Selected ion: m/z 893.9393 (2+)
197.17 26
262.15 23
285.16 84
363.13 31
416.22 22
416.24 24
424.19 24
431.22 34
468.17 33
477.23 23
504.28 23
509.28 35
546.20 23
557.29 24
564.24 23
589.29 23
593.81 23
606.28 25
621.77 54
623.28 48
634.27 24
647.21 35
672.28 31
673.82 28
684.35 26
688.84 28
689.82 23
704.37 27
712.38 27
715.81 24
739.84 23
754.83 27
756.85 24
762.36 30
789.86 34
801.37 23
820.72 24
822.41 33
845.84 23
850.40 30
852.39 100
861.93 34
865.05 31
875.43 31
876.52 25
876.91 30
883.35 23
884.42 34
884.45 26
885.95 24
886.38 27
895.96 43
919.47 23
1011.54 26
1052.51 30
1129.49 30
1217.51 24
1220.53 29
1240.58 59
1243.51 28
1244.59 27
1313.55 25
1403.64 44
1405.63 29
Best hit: AVNVYSTSITQETMSR (high, 99%)
Molecular formula: C74H123N21O28S | Calculated monoisotopic mass: 1785.8567 Da | Error: +4.1 ppm | Share of listed intensity explained: 21% | Backbone bonds with an ion: 8 of 15 | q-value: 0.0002 | Protein match: Microtubule-associated protein RP/EB family member 2 (MAPRE2, Q15555) | Protein positions: 45-60 | Order not fixed by the main ion series: A1-N3, S6-T7, T10-Q11, E12-M14, S15-R16
Peak annotations:
262.15 → y2
623.28 → y5
852.39 → y7
1052.51 → y9
1240.58 → y11
1403.64 → y12
285.16 → b3
822.41 → b8

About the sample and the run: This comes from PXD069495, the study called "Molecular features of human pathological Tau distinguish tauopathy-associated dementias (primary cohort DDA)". Source species: Homo sapiens. The sample: material: cerebral cortex; clinical group: chronic traumatic encephalopathy; extract: sarkosyl-insoluble fraction. enzyme=trypsin. MS instrument: timsTOF Pro.